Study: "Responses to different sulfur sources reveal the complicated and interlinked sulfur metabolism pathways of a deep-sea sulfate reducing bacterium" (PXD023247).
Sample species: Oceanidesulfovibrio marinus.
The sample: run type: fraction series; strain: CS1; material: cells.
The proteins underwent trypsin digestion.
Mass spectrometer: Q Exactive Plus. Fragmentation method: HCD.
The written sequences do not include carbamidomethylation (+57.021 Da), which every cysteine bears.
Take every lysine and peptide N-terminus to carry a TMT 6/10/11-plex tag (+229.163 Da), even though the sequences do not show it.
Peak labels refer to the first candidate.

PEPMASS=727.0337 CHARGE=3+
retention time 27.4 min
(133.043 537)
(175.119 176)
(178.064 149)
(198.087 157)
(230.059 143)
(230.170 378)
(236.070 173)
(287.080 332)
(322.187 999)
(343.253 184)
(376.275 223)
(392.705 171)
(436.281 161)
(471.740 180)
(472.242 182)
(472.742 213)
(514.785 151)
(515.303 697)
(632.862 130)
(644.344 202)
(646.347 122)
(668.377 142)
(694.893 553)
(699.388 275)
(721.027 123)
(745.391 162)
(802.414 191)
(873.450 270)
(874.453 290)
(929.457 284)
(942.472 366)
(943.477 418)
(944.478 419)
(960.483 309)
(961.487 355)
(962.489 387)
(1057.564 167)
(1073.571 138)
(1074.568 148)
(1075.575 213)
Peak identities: 175.119 -> y1+ | 230.170 -> tag ion | 322.187 -> y2+ | 436.281 -> b3++ | 632.862 -> b6++ | 668.377 -> b7++ | 721.027 -> p-H2O+++ | 929.457 -> b11++
Interpretation: KFHTYEAYEDDFR (0.90)
Formula: C95[13C]8H145N21[15N]2O29; Monoisotopic mass: 2178.0788 Da; Mass error: +0.2 ppm; Bonds covered: 5 of 12; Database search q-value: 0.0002; From protein: Menaquinol oxidoreductase (DQK91_17335, A0A6P1ZDW8); Location: 307-319; Species: Oceanidesulfovibrio marinus; Neutral mass: 2178.079 Da